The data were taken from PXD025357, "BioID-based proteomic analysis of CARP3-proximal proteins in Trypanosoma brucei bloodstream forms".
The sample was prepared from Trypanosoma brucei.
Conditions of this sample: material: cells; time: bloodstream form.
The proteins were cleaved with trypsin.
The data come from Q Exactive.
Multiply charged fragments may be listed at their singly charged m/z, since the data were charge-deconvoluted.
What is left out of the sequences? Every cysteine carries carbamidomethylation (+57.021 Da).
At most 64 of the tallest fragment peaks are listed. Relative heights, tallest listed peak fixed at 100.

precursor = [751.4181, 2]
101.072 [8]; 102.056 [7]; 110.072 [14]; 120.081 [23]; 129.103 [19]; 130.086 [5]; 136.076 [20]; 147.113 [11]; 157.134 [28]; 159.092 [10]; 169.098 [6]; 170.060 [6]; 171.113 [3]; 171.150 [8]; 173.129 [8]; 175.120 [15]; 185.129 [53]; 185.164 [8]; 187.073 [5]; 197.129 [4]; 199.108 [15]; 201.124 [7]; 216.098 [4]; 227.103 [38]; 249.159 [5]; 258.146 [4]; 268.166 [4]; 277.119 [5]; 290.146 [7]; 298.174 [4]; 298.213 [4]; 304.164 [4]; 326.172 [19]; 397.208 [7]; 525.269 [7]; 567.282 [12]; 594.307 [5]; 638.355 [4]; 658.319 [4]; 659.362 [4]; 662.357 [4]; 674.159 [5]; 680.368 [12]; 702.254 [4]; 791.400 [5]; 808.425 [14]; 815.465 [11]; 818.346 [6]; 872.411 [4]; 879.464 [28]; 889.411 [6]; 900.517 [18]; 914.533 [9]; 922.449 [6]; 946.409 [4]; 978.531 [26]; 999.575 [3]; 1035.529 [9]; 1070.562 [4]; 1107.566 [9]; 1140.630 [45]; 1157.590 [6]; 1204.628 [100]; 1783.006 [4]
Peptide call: AIIPEVAQIM(ox)ATTK
Estimated confidence: high, 99%
Mods: oxidation on M10
Calculated mass: 1500.8222 Da
Backbone bonds with an ion: 9 of 13
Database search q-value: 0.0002
From protein: Glycerol-3-phosphate dehydrogenase (Tb11.02.5280, Q384S7)
Position in protein: 566-579
Order not shown by the fragments: A1-I2, M10-T13
Interpreted peaks: 101.072 (Imm-Q) | 102.056 (Imm-E) | 129.103 (y1-H2O) | 130.086 (y1-NH3) | 147.113 (y1) | 157.134 (a2) | 171.113 (internal VA) | 185.129 (b2) | 199.108 (internal PE-CO) | 227.103 (internal PE) | 298.213 (b3) | 326.172 (internal PEV) | 397.208 (internal PEVA) | 525.269 (internal PEVAQ) | 567.282 (y5) | 594.307 (y11-NH3++) | 638.355 (internal PEVAQI) | 659.362 (y12++) | 662.357 (y6-H2O) | 680.368 (y6) | 791.400 (y7-NH3) | 808.425 (y7) | 815.465 (y8-CH4SO) | 879.464 (y8) | 914.533 (y9-CH4SO) | 978.531 (y9) | 1107.566 (y10) | 1140.630 (y11-CH4SO) | 1204.628 (y11)